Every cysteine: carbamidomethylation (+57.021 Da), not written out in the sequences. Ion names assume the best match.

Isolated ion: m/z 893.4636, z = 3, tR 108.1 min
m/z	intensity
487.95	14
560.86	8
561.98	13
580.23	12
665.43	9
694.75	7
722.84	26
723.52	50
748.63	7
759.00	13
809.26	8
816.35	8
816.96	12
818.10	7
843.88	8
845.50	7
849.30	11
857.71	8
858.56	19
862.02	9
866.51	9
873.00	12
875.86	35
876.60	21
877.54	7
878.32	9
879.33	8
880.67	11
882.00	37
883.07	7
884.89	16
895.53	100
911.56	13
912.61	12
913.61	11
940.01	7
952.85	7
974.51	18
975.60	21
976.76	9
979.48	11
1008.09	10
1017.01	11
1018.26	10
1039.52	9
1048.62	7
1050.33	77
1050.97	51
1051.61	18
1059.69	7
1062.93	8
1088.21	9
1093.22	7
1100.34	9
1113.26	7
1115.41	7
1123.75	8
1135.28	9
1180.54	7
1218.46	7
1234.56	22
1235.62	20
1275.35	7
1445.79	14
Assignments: 665.43 y(5), 974.51 y(8) +PLV, 487.95 y(8)++, 1050.33 y(19)++, 1275.35 y(23)++, 580.23 b(5), 1048.62 b(10), 843.88 b(16)-H2O++, 722.84 y(12)++ or b(14)++, 1234.56 y(10) or b(12)
Candidate peptides:
1. ESTYVPASNVSVPLLM(+15.99)PLVTLM(+15.99)ER, very likely
Modified residues: oxidation on M16 and oxidation on M22 | Molecular formula: C118H196N28O38S2 | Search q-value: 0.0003 | Protein: Breast cancer anti-estrogen resistance protein 3 homolog (Bcar3, Q9QZK2) | Residues: 691-714 | Neutral mass: 2677.369 Da

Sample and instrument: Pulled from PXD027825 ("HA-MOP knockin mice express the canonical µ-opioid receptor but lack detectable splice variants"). Source species: Mus musculus. Experimental condition: material: brain HA immunoprecipitate, HA-MOP gel band; genotype: HA-MOP knock-in (HA-tagged Oprm1); treatment: etonitazene; dose: 30 µg/kg i.p; time: 30 min; extract: anti-HA immunoprecipitation, in-gel tryptic digest. Proteolytic enzyme: trypsin. Instrument: LTQ Orbitrap Velos (fragmentation by CID). The fragment scans are low resolution (about ±0.5 m/z).